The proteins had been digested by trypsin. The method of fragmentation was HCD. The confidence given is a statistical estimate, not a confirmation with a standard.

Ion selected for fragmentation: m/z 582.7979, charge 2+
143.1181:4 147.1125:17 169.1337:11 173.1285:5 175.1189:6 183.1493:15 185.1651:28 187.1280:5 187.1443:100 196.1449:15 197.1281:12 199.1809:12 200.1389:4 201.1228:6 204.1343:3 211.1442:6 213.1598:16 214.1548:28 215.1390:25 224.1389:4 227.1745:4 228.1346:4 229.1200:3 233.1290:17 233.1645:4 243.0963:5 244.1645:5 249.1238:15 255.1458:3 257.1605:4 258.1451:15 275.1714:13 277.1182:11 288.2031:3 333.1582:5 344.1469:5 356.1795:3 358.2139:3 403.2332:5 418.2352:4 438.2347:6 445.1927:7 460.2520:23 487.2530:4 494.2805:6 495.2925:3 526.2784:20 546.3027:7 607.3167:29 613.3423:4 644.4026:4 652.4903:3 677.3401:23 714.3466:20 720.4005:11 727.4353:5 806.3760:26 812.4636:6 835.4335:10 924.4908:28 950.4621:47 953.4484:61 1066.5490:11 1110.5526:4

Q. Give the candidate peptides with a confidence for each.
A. TLDDIFGQQK
Estimated confidence: 99%

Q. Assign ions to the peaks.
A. y1 147.1125 | y2 275.1714 | y3 403.2332 | y4 460.2520 | y5 607.3167 | y6 720.4005 | y7 835.4335 | y8 950.4621 | b2 215.1390 | b4 445.1927 | y2-H2O 257.1605 | y2-NH3 258.1451 | b2-H2O 197.1281 | a2 187.1443 | int. FGQ 333.1582 | int. LDD 344.1469